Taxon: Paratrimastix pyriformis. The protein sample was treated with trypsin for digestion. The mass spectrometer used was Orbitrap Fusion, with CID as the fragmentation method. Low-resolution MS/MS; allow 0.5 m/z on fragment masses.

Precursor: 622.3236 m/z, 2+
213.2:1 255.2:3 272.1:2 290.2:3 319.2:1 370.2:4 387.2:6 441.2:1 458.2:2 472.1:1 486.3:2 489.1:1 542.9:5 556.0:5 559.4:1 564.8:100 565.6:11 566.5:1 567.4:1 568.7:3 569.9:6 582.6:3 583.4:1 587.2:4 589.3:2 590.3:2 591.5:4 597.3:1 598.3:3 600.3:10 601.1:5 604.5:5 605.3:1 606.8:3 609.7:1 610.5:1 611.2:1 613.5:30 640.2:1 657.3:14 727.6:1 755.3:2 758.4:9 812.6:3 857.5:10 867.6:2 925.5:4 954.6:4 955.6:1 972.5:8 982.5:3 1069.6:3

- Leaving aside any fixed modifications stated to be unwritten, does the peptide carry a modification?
  None to report.

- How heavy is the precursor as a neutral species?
  Taking the proton mass 1.00728 off the m/z and then multiplying by 2 gives 1242.633 Da.

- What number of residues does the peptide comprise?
  Residues: 12.

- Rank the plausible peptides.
  DRDVTPAGLGSR
Confidence: 0.99

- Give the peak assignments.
  564.8 -> y11^2, 613.5 -> precursor-18^2, 657.3 -> y7, 857.5 -> y9, 758.4 -> y8, 972.5 -> y10, 387.2 -> b3, 925.5 -> b9, 587.2 -> b5, 370.2 -> b3-17, 255.2 -> b2-17, 1069.6 -> b11, 982.5 -> b10, 272.1 -> b2, 486.3 -> b4, 755.3 -> b7, 319.2 -> y3

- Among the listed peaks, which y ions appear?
  y3, y7, y8, y9, y10 and y11.